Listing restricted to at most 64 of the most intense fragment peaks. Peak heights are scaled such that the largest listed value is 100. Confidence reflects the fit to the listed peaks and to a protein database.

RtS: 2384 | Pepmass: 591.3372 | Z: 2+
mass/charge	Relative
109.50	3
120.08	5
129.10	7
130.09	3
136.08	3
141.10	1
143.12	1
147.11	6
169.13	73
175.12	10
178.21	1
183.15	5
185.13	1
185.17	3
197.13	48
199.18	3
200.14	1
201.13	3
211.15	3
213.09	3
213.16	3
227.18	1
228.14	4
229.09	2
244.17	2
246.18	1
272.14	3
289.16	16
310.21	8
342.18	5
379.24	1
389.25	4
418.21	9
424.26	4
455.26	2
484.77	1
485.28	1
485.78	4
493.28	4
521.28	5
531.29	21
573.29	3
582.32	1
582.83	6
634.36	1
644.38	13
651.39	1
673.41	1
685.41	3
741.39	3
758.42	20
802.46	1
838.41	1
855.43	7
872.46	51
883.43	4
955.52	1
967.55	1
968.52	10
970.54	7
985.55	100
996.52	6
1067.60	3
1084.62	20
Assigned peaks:
y1 +R: 175.12
y2 +N: 289.16
y3 +E: 418.21
y4 +L: 531.29
y5 +L: 644.38
y6 +N: 758.42
y7 +N: 872.46
y8 +L: 985.55
y9 +V: 1084.62
b2 +PV: 197.13
b3 +L: 310.21
b4 +N: 424.26
b6 +NL: 651.39
y2-NH3: 272.14
y6-NH3: 741.39
y7-NH3: 855.43
y8-NH3: 968.52
y9-NH3: 1067.60
b5-NH3: 521.28
b6-NH3: 634.36
a2: 169.13
parent-NH3 2+: 582.83
internal VL-CO: 185.17
internal LL-CO: 199.18
internal LN-CO: 200.14
internal VL: 213.16
internal LL: 227.18
internal LN: 228.14
internal NN: 229.09
internal LNN: 342.18
internal LNNL: 455.26
Ranking:
1) PVLNNLLENR, 99%
Molecular formula: C51H88N16O16
Calculated monoisotopic mass: 1180.6564 Da
Precursor error: +2.9 ppm
Explained intensity: 83%
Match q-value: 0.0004
Precursor neutral mass: 1180.660 Da
Residues the ladder does not order: none

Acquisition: Experimental condition: run type: standard; material: synthetic tryptic peptide pool. Data were collected with HCD fragmentation on Orbitrap Fusion ETD. Source: synthetic peptides.